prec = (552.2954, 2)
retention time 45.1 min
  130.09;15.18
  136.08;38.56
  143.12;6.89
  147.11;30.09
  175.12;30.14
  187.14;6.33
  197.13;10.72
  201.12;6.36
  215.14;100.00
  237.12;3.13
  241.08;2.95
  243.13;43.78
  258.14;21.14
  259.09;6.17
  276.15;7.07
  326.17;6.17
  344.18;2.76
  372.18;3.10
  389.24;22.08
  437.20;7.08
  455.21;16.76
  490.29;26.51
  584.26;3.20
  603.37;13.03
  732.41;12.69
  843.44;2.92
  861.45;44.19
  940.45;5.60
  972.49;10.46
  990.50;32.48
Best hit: IEEQ[+0.9840]LTLEK
Estimated probability: 99%
Next best: none
PTMs: deamidation on Q4; Elemental formula: C48H82N10O19; Error: +0.4 ppm; Matched intensity: 75%; From protein: Leukocyte elastase inhibitor (SERPINB1, P30740); Residues: 246-254; Organism: Homo sapiens; Neutral mass: 1102.576 Da
Labelled peaks:
  130.09;15.18 (y1-NH3)
  136.08;38.56 (?)
  143.12;6.89 (?)
  147.11;30.09 (y1)
  175.12;30.14 (?)
  187.14;6.33 (?)
  197.13;10.72 (?)
  201.12;6.36 (?)
  215.14;100.00 (a2)
  237.12;3.13 (?)
  241.08;2.95 (internal EE-H2O)
  243.13;43.78 (b2)
  258.14;21.14 (y2-H2O)
  259.09;6.17 (internal EE)
  276.15;7.07 (y2)
  326.17;6.17 (?)
  344.18;2.76 (a3)
  372.18;3.10 (b3)
  389.24;22.08 (y3)
  437.20;7.08 (?)
  455.21;16.76 (?)
  490.29;26.51 (y4)
  584.26;3.20 (?)
  603.37;13.03 (y5)
  732.41;12.69 (y6)
  843.44;2.92 (y7-H2O)
  861.45;44.19 (y7)
  940.45;5.60 (b8-NH3)
  972.49;10.46 (y8-H2O)
  990.50;32.48 (y8)

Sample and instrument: The sample originates from Homo sapiens. Sample conditions: material: archaeological dental calculus. Proteolytic enzyme: trypsin. Data were collected on Q Exactive.